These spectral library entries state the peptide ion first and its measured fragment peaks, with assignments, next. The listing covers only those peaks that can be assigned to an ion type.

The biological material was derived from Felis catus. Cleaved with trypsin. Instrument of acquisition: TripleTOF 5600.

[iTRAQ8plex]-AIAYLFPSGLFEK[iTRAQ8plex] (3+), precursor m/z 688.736
136.075 560 immonium Y
224.102 117 int PSG-H2O
242.113 239 int PSG
305.211 339 whole tag
376.250 408 b1
451.316 700 y1
461.343 125 a2
489.332 439 b2
560.367 999 b3
562.345 134 y2-H2O
723.441 765 b4
727.438 156 y3
836.518 774 b5
983.582 234 b6
Estimated probability: 99%

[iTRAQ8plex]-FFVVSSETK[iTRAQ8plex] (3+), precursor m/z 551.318
305.211 354 whole tag
424.279 170 a1
451.315 686 y1
452.275 999 b1
571.349 327 a2
599.344 702 b2
670.415 95 a3
698.416 447 b3
768.424 75 y4
837.461 72 y5-H2O
855.469 143 y5
Estimated probability: 95%

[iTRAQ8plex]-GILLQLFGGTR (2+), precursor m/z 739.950
175.120 54 y1
305.212 35 whole tag
362.231 145 b1
390.210 30 y4
447.320 56 a2
475.315 118 b2
537.280 46 y5
588.397 85 b3
650.355 33 y6
778.421 65 y7
829.551 47 b5
891.513 59 y8
1004.576 95 y9
1117.660 49 y10
1478.897 999 precursor
Estimated probability: 99%

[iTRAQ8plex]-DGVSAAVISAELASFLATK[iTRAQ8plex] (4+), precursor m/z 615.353
305.213 393 whole tag
420.236 253 b1
451.316 999 y1
477.256 426 b2
552.356 743 y2
576.320 307 b3
605.394 188 y3-H2O
623.405 588 y3
645.357 222 b4-H2O
663.363 326 b4
716.382 246 b5-H2O
734.412 409 b5
805.436 307 b6
904.506 817 b7
Estimated probability: 99%

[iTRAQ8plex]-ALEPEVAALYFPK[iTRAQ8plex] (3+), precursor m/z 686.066
136.075 266 immonium Y
305.212 283 whole tag
376.256 101 b1
451.312 999 y1
548.369 391 y2
618.366 280 b3
844.485 185 b5
943.537 132 b6
Estimated probability: 98%

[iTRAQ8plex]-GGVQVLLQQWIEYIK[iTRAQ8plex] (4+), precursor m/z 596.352
136.078 364 immonium Y
242.150 116 int LQ
362.236 95 b1
419.249 433 b2
451.313 999 y1
490.333 149 a3
518.324 260 b3
564.397 272 y2
646.373 808 b4
727.446 219 b5-H2O
745.445 492 b5
838.498 106 y4-H2O
856.493 175 y4
858.539 112 b6
969.596 111 y5
971.607 129 b7
1099.658 107 b8
Estimated probability: 99%